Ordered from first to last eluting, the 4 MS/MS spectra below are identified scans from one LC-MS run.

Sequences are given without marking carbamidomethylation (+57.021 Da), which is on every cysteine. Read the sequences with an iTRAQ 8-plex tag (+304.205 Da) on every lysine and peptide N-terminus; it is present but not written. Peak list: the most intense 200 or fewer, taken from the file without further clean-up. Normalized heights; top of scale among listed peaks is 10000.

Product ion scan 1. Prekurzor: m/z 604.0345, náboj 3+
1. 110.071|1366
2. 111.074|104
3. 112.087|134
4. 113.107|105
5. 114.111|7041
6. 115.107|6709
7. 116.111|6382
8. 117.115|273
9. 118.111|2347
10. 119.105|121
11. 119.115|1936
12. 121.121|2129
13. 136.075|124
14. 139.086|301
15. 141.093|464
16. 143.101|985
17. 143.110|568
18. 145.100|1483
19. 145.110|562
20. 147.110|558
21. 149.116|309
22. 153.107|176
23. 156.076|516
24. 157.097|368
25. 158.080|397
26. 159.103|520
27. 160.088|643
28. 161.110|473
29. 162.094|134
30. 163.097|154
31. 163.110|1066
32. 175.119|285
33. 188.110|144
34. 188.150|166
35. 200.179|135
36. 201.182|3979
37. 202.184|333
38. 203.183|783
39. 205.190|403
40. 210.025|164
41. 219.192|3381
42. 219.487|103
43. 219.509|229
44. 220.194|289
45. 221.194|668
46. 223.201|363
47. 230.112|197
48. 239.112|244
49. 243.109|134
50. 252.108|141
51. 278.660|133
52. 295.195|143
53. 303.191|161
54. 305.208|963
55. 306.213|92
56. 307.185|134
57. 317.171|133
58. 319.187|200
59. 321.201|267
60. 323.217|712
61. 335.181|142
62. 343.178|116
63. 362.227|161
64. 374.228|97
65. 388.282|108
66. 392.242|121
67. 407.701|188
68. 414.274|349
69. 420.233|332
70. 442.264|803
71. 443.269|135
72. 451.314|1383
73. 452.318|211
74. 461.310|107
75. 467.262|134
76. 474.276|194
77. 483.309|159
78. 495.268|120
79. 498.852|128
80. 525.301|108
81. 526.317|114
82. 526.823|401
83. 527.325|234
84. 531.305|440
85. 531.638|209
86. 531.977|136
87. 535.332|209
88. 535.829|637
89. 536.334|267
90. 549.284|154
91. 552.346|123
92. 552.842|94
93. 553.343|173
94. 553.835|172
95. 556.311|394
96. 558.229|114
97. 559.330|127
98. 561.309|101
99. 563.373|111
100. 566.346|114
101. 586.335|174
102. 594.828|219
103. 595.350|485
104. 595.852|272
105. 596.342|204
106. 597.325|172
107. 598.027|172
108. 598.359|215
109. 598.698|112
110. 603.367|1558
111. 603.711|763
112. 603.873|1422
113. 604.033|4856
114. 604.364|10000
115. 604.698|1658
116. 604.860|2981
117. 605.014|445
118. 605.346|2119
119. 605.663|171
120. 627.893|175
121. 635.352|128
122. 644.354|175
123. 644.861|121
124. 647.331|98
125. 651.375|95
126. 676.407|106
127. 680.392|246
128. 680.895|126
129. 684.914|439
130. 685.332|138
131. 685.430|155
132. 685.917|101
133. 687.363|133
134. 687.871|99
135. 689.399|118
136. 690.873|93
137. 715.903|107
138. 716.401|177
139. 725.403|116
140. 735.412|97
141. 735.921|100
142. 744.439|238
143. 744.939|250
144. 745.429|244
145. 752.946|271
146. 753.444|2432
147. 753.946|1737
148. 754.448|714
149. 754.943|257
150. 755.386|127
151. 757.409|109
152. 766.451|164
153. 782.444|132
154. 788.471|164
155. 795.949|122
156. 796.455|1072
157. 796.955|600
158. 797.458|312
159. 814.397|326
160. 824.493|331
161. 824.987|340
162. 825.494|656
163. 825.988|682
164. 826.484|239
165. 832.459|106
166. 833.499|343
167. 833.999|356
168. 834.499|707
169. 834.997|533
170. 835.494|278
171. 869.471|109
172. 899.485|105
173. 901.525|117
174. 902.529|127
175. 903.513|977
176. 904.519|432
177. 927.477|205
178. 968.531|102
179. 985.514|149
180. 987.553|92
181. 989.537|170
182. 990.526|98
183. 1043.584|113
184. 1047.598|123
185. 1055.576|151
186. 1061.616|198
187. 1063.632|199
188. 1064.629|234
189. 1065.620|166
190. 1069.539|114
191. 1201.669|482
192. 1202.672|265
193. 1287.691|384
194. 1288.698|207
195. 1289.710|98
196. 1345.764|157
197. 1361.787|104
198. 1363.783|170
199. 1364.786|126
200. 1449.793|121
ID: HNEEIKK [0.90]
Peak assignments: 451.314 is y_1; 498.852 is y_3++; 563.373 is y_4++; 627.893 is y_5++; 684.914 is y_6++; 442.264 is b_1; 556.311 is b_2; 278.660 is b_2++; 343.178 is b_3++; 814.397 is b_4; 407.701 is b_4++; 927.477 is b_5; 680.392 is b_6++; 676.407 is y_6-NH3++; 414.274 is a_1; 899.485 is a_5; 598.027 is prec-H2O+++; 598.359 is prec-NH3+++; 604.033 is prec+++; 110.071 is immonium H; 305.208 is tag ion; 113.107 is tag reporter; 114.111 is tag reporter; 115.107 is tag reporter; 116.111 is tag reporter; 117.115 is tag reporter; 118.111 is tag reporter; 119.105 is tag reporter; 119.115 is tag reporter; 121.121 is tag reporter; 111.074 is immonium H isotope; 306.213 is tag ion isotope; 443.269 is b_1 isotope; 452.318 is y_1 isotope; 598.698 is prec-NH3+++ isotope; 604.364 is prec+++ isotope; 604.698 is prec+++ 2nd isotope; 680.895 is b_6++ isotope

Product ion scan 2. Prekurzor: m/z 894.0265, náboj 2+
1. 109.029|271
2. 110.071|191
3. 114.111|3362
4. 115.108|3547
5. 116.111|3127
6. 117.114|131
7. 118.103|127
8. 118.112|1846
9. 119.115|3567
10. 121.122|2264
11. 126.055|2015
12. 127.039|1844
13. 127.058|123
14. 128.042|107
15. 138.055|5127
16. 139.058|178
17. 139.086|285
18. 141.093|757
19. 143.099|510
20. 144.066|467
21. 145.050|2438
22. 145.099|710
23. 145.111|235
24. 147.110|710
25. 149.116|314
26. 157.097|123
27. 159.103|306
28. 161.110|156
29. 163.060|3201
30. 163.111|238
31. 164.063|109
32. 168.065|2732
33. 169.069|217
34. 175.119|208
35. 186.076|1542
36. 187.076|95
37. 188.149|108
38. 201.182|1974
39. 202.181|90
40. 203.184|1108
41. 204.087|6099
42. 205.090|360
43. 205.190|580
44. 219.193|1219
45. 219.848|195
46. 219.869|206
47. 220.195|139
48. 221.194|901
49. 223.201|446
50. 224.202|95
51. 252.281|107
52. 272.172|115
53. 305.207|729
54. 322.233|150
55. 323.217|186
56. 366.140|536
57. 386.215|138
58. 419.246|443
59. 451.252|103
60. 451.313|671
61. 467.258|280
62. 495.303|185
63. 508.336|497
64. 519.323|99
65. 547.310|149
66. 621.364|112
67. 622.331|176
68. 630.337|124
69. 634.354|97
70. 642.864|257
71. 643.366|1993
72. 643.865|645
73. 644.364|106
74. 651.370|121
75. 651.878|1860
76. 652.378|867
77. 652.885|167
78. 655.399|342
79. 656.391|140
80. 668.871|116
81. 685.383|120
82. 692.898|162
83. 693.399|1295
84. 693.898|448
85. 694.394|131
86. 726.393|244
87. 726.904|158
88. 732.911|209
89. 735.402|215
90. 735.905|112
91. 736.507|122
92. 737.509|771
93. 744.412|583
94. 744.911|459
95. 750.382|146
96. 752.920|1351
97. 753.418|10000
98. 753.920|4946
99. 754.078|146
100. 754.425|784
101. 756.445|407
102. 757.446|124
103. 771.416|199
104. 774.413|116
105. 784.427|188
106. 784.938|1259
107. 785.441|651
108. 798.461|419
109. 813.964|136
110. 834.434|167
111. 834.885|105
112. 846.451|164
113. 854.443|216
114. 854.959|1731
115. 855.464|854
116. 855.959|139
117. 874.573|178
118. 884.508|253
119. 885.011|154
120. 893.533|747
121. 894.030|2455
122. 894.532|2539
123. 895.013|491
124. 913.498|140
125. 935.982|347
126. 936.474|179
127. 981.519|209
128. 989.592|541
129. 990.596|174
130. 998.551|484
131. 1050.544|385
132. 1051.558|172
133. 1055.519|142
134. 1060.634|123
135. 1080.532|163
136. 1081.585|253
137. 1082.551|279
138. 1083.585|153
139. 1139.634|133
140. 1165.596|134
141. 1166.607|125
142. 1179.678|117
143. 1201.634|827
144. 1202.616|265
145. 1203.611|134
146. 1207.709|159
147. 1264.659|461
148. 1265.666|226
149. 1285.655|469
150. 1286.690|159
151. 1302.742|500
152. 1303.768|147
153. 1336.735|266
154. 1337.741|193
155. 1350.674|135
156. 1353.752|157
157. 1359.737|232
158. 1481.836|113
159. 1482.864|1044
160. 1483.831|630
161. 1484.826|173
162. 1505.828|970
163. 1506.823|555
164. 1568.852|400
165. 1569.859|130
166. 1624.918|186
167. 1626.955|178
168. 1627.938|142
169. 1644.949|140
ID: KHDAFEK [0.90]
Peak assignments: 451.313 is y_1; 798.461 is y_4; 913.498 is y_5; 1050.544 is y_6; 737.509 is b_1; 874.573 is b_2; 989.592 is b_3; 1060.634 is b_4; 1207.709 is b_5; 1336.735 is b_6; 668.871 is b_6++; 894.030 is prec++; 110.071 is immonium H; 114.111 is tag reporter; 115.108 is tag reporter; 116.111 is tag reporter; 117.114 is tag reporter; 118.103 is tag reporter; 118.112 is tag reporter; 119.115 is tag reporter; 121.122 is tag reporter; 894.532 is prec++ isotope; 990.596 is b_3 isotope; 1337.741 is b_6 isotope

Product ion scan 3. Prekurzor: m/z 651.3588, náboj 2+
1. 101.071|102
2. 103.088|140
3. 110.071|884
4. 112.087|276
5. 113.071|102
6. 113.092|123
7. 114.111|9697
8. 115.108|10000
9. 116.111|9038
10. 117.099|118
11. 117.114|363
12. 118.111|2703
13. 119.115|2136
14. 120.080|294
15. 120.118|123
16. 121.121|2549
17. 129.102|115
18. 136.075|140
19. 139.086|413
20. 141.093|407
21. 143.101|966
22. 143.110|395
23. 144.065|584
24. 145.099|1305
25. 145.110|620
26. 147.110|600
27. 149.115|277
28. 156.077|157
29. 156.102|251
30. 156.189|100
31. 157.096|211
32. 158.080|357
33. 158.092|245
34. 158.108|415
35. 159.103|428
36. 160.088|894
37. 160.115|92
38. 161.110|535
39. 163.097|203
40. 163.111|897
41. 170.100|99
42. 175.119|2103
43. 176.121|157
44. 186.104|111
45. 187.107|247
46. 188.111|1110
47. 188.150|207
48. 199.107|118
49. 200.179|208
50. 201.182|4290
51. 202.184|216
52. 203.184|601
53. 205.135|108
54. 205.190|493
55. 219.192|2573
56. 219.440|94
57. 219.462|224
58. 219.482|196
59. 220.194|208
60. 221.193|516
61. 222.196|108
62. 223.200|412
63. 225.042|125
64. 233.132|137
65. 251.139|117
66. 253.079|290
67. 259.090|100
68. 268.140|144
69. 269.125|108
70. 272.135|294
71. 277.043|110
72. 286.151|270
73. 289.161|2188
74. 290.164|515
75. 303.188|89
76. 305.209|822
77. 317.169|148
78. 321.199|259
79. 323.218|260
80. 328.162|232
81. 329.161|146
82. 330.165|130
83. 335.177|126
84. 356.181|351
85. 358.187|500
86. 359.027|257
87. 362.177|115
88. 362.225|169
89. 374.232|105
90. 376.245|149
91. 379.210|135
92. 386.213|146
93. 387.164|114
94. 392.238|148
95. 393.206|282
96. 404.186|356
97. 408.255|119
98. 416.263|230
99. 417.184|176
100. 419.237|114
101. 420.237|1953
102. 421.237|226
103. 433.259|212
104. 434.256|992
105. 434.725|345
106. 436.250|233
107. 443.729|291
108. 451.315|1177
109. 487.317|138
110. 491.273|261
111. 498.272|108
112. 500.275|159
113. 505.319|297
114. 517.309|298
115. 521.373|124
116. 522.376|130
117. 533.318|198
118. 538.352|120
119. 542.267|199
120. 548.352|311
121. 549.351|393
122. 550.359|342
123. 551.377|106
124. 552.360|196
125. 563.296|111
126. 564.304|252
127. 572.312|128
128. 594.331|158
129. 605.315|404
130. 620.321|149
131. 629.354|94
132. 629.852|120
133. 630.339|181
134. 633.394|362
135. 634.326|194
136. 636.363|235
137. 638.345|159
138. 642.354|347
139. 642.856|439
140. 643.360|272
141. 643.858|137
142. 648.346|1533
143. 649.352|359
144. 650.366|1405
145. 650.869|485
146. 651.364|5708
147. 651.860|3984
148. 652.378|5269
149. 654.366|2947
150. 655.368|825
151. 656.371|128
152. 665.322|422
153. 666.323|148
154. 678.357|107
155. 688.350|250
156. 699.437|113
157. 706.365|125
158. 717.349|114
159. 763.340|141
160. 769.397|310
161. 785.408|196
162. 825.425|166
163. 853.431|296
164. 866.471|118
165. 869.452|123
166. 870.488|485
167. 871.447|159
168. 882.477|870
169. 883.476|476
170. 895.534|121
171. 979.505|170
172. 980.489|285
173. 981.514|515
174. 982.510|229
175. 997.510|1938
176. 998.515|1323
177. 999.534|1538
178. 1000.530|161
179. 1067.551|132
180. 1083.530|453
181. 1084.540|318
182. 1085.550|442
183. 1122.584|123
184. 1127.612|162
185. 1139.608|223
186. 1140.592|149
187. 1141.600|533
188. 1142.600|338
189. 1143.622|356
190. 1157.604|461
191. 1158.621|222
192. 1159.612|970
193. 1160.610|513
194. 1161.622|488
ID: DLDHTLQR [0.99]
Peak assignments: 175.119 is y_1; 416.263 is y_3; 517.309 is y_4; 654.366 is y_5; 769.397 is y_6; 882.477 is y_7; 420.237 is b_1; 533.318 is b_2; 648.346 is b_3; 785.408 is b_4; 393.206 is b_4++; 443.729 is b_5++; 999.534 is b_6; 500.275 is b_6++; 1127.612 is b_7; 564.304 is b_7++; 158.092 is y_1-NH3; 286.151 is y_2-NH3; 636.363 is y_5-H2O; 630.339 is b_3-H2O; 434.725 is b_5-H2O++; 981.514 is b_6-H2O; 491.273 is b_6-H2O++; 392.238 is a_1; 505.319 is a_2; 642.354 is prec-H2O++; 642.856 is prec-NH3++; 101.071 is immonium Q; 110.071 is immonium H; 112.087 is immonium R-NH3; 114.111 is tag reporter; 115.108 is tag reporter; 116.111 is tag reporter; 117.114 is tag reporter; 118.111 is tag reporter; 119.115 is tag reporter; 120.118 is tag reporter; 121.121 is tag reporter; 176.121 is y_1 isotope; 421.237 is b_1 isotope; 643.360 is prec-NH3++ isotope; 643.858 is prec-NH3++ 2nd isotope; 649.352 is b_3 isotope; 655.368 is y_5 isotope; 656.371 is y_5 2nd isotope; 883.476 is y_7 isotope; 982.510 is b_6-H2O isotope; 1000.530 is b_6 isotope

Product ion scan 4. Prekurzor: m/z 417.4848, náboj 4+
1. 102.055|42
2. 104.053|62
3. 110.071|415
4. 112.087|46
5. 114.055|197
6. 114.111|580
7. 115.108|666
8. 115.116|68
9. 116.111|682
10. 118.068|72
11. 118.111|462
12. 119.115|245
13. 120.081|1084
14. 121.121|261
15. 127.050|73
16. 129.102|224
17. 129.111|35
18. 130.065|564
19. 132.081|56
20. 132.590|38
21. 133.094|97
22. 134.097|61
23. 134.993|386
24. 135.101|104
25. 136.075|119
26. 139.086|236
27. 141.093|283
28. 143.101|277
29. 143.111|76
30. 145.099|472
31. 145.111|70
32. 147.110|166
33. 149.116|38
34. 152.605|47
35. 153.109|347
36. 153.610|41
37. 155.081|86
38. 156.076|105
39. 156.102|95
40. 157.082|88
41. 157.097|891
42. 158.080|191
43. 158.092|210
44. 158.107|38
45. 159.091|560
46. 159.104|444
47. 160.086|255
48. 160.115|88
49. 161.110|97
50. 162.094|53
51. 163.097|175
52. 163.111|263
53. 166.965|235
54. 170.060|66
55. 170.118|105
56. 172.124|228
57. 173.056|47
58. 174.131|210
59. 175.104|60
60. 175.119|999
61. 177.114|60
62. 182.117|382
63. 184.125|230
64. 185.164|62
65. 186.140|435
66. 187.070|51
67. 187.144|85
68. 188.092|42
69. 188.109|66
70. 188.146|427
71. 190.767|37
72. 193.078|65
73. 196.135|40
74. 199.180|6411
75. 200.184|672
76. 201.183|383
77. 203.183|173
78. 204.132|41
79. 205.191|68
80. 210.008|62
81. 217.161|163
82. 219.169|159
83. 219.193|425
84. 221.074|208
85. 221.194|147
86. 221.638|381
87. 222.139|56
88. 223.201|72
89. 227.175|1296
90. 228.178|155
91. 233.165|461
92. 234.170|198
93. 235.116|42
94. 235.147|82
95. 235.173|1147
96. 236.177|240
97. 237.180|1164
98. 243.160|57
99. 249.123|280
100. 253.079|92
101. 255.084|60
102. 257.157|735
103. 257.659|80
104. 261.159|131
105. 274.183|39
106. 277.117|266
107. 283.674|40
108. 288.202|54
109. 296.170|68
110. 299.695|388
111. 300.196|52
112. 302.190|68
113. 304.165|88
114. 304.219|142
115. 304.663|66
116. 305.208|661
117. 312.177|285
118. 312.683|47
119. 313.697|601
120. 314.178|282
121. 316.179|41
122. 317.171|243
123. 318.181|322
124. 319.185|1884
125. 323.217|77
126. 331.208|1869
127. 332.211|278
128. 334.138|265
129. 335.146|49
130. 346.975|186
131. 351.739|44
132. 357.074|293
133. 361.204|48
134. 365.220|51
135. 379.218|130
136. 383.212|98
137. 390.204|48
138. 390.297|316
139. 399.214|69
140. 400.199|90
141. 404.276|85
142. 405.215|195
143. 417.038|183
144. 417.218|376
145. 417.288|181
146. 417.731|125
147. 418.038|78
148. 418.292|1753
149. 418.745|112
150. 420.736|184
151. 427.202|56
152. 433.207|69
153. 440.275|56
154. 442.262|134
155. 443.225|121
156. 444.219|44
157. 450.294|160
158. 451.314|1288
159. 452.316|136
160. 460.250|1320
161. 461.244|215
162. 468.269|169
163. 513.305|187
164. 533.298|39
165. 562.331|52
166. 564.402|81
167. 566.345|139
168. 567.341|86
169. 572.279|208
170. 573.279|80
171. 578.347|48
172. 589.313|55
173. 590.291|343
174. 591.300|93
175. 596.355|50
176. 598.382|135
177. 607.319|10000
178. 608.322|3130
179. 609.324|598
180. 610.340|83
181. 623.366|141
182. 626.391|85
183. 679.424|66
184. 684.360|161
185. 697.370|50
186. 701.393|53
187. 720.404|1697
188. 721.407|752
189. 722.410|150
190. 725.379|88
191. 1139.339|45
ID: HALMTWGDK [0.90]
Peak assignments: 451.314 is y_1; 566.345 is y_2; 283.674 is y_2++; 623.366 is y_3; 442.262 is b_1; 221.638 is b_1++; 513.305 is b_2; 257.157 is b_2++; 626.391 is b_3; 313.697 is b_3++; 379.218 is b_4++; 420.736 is b_5-H2O++; 104.053 is immonium M; 110.071 is immonium H; 159.091 is immonium W; 114.111 is tag reporter; 115.108 is tag reporter; 115.116 is tag reporter; 116.111 is tag reporter; 118.111 is tag reporter; 119.115 is tag reporter; 121.121 is tag reporter; 222.139 is b_1++ isotope; 257.659 is b_2++ isotope; 452.316 is y_1 isotope

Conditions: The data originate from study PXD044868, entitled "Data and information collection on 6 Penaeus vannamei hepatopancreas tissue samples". Source species: Penaeus vannamei. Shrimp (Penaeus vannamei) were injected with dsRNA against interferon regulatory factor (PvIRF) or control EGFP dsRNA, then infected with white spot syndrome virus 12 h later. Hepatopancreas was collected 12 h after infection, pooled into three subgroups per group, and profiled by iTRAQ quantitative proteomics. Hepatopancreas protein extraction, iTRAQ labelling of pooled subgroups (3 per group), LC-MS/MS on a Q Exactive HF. The sample: material: hepatopancreas; treatment: white spot syndrome virus infection; time: 12 h post infection. Protease for the digest: trypsin. MS used: Q Exactive HF.